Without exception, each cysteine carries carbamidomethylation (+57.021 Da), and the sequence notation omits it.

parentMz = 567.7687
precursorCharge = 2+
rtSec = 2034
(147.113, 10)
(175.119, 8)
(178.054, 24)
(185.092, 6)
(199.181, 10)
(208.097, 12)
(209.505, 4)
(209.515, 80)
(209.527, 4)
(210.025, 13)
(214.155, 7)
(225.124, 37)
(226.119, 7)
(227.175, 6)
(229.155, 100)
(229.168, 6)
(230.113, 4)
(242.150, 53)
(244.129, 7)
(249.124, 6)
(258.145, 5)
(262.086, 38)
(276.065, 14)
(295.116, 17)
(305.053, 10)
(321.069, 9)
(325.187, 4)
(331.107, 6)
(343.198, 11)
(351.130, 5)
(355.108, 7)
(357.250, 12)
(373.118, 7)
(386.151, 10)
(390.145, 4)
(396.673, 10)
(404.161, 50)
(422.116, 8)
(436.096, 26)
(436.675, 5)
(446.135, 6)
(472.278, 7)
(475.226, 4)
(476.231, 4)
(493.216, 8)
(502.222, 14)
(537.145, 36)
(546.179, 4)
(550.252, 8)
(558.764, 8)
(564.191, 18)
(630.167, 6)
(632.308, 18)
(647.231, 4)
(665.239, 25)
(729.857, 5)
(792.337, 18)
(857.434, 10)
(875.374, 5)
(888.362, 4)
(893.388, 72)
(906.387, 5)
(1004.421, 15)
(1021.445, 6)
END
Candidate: LQTCCDKPL (very high)
Elemental formula: C46H79N13O16S2
Monoisotopic mass: 1133.5209 Da
Backbone bonds with an ion: 8 of 8
Source protein: Albumin (Alb, P07724)
Measured neutral mass: 1133.523 Da
Peptide ends: one end was not made by the enzyme
Residues whose order the peaks leave open: none
Peak identities: 214.155: a(2); 225.124: b(2)-NH3; 229.155: y(2); 230.113: internal QT; 242.150: b(2); 244.129: internal DK; 262.086: internal TC; 276.065: internal CD; 321.069: internal CC; 325.187: b(3)-H2O; 343.198: b(3); 357.250: y(3); 390.145: internal QTC; 396.673: y(6)++; 404.161: internal CDK; 422.116: internal TCC; 436.096: internal CCD; 472.278: y(4); 493.216: b(8)-H2O++; 502.222: b(8)++; 537.145: internal TCCD; 558.764: parent-H2O++; 564.191: internal CCDK; 632.308: y(5); 792.337: y(6); 875.374: y(7)-H2O; 893.388: y(7); 906.387: b(7); 1004.421: y(8)-NH3; 1021.445: y(8)

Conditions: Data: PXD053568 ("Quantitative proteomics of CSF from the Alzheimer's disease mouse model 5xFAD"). Species: Mus musculus. The study tests how amyloid pathology in the 5xFAD Alzheimer's disease mouse model changes the cerebrospinal fluid proteome, using an improved CSF collection method. CSF from 7-month-old 5xFAD mice and wild-type littermates (n = 5 each) was analysed by label-free LC-MS/MS with both data-dependent and data-independent acquisition. Conditions of this sample: material: cerebrospinal fluid. The proteins had been digested by trypsin. Precursors were fragmented using HCD; instrument: Q Exactive HF.